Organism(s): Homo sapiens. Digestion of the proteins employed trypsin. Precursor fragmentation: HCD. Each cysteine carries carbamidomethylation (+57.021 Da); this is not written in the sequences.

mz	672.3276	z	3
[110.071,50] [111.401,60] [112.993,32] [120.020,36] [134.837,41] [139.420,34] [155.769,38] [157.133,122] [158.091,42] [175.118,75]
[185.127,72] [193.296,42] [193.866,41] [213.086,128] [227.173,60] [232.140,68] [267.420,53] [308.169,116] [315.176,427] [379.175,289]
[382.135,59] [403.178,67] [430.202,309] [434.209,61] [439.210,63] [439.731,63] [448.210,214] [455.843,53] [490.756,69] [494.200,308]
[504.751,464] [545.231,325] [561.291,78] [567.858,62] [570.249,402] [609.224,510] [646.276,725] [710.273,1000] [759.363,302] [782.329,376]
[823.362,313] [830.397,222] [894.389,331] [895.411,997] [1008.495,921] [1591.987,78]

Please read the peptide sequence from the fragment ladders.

Neutral precursor mass: 2013.961 Da, from m/z 672.3276 at charge 3+.

y ions in order from the C-terminus, measured from water plus a proton (19.018):
y1 175.118: +156.100 = R
y2 232.140: +57.022 = G
y3 379.175: +147.035 = M(+15.99)
y4 494.200: +115.025 = D
y5 609.224: +115.024 = D
y6 710.273: +101.049 = T
y7 823.362: +113.089 = L/I
y8 894.389: +71.027 = A
Gap from the last y ion to MH+: 1120.58 = an unassigned stretch

b ions read from the N-terminal end; the starting point is a proton (1.007):
b 308.169: +307.162 = an unassigned stretch
b 439.210: +131.041 = M
b 570.249: +131.039 = M
b 782.329: +212.080 = a gap that could be D + P
b 895.411: +113.082 = L/I
b 1008.495: +113.084 = L/I

b 1008.495 plus y 894.389 differs from the neutral mass plus two protons by 113.09 = L/I

Result: [gap 307.162]MM[gap 212.080]LLLALTDDM(ox)GR, incomplete where a mass is shown. L is written for L/I.

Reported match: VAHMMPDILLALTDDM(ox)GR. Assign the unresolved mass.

Gap 307.162 -> VAH (307.164)
Gap 212.080 -> PD (212.080)
The peptide's calculated mass is 2013.969 Da.

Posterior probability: 99%
Peak assignments: 110.071 is immonium H, 157.133 is internal LA-CO, 158.091 is y1-NH3, 175.118 is y1, 185.127 is internal LA, 213.086 is internal PD, 227.173 is internal IL, 232.140 is y2, 308.169 is b3, 315.176 is y3-CH4SO, 379.175 is y3, 403.178 is y7-H2O 2+, 430.202 is y4-CH4SO, 439.210 is b4, 448.210 is b8 2+, 494.200 is y4, 504.751 is b9 2+, 545.231 is y5-CH4SO, 561.291 is b10 2+, 570.249 is b5, 609.224 is y5, 646.276 is y6-CH4SO, 710.273 is y6, 759.363 is y7-CH4SO, 782.329 is b7, 823.362 is y7, 830.397 is y8-CH4SO, 894.389 is y8, 895.411 is b8, 1008.495 is b9